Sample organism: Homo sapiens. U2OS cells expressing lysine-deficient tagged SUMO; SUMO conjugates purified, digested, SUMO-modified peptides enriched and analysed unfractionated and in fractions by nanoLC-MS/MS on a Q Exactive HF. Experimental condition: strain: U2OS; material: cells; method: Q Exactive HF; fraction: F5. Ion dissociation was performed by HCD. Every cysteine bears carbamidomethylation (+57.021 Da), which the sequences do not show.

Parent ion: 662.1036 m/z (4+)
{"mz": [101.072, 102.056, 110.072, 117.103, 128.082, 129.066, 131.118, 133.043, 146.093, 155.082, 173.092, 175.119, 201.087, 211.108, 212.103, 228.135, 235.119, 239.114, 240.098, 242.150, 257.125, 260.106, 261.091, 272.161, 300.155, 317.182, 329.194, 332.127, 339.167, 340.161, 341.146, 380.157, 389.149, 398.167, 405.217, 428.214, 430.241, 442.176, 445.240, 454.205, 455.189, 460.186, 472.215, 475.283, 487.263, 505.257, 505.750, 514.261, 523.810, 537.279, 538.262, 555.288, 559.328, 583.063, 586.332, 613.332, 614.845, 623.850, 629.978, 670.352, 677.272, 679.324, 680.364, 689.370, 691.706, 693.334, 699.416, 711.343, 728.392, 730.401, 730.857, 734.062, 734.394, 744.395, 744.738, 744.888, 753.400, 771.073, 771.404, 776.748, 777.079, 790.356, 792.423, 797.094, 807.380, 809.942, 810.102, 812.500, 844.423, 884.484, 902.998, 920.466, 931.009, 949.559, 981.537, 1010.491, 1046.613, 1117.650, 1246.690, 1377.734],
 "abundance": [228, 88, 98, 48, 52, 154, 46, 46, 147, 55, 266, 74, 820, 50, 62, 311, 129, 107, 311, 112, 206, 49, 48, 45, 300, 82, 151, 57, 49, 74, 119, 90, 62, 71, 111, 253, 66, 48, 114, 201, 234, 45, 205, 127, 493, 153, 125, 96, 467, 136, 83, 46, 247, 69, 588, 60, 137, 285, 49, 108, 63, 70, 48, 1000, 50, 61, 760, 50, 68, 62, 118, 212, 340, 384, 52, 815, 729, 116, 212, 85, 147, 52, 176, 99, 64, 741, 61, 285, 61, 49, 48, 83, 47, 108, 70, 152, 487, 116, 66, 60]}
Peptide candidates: {"TN(deam)VRAEVQKLQMEAPHIIVGTPGR": "85%", "another sequence or form": "15%"}
Elemental formula: C114H193N35O35S
Mass error: -10.0 ppm
Intensity explained: 65%
Protein: Eukaryotic initiation factor 4A-I (EIF4A1, P60842)
Fragment annotation: Q immonium = 101.072, E immonium = 102.056, H immonium = 110.072, int PG = 155.082, int AE-CO = 173.092, y1+ = 175.119, int AE = 201.087, int VQ = 228.135, int PH = 235.119, int LQ = 242.150, int QM = 260.106, int ME = 261.091, int AEV = 300.155, y3+ = 329.194, int MEA = 332.127, int QME = 389.149, int AEVQ = 428.214, y4+ = 430.241, int QMEA = 460.186, y9++ = 475.283, y5+ = 487.263, y10++ = 523.810, y11++ = 559.328, y6+ = 586.332, y12-H2O++ = 614.845, y12++ = 623.850, y13-H2O++ = 680.364, y13++ = 689.370, y7+ = 699.416, y14-H2O++ = 744.395, y14-NH3++ = 744.888, y14++ = 753.400, b7+ = 771.404, y15++ = 809.942, y8+ = 812.500, y9+ = 949.559, y10+ = 1046.613, y11+ = 1117.650, y12+ = 1246.690, y13+ = 1377.734